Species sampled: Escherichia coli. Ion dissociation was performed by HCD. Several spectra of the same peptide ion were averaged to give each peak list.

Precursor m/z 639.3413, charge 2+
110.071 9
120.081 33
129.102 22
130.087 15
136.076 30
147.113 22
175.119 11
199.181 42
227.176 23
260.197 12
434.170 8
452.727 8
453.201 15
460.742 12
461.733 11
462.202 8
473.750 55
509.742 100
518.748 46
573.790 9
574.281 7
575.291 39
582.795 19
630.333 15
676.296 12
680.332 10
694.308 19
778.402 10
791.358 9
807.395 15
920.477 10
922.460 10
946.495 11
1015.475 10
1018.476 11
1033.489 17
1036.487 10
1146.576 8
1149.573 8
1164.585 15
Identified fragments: 199.181 a2, 227.176 b2, 147.113 y1, 129.102 y1-H2O, 582.795 y10²⁺, 1033.489 y9-H2O, 630.333 precursor-H2O²⁺, 1164.585 y10, 130.087 y1-NH3, 260.197 y2, 461.733 y8²⁺, 1018.476 b9, 922.460 y8, 573.790 y10-H2O²⁺, 791.358 y7-H2O, 1146.576 y10-H2O, 452.727 y8-H2O²⁺, 574.281 y10-NH3²⁺
Peptide candidates:
* ILEIEGLPDLK + a potassium ion in place of a proton (+37.956 Da) (site open), firm, 99%
Protein: Aconitate hydratase B (acnB, P36683) | Position in protein: 578-588